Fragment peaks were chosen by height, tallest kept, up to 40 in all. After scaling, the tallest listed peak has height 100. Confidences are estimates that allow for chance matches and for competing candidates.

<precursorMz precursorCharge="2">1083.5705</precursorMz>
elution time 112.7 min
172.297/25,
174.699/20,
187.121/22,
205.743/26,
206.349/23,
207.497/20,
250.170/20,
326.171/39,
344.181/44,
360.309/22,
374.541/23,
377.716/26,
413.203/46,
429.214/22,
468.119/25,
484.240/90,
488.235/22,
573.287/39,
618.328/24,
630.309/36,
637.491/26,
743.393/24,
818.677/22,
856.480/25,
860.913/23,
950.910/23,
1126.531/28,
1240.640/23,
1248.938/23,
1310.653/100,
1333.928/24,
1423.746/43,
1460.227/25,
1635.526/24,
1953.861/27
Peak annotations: y9+ = 1126.531 | y11+ +AL = 1310.653 | y12+ +L = 1423.746 | b3+ +[Acetyl]-SLT = 344.181 | b6+ +SAA = 573.287 | b7+ +G = 630.309 | b8+ +L = 743.393 | b9+ +L = 856.480 | b3-H2O+ = 326.171 | b4-H2O+ = 413.203 | b5-H2O+ = 484.240
Leading candidate: [Acetyl]-SLTSAAGLLALLDEHEQDLK
Conf.: 90%
Precursor mass error: +2.2 ppm; Intensity explained: 48%; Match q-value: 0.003; Order taken from the database: S1-T3, S4-A6, A10-L11, L12-K20

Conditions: Proteolytic enzyme: trypsin. These spectra were measured on Q Exactive.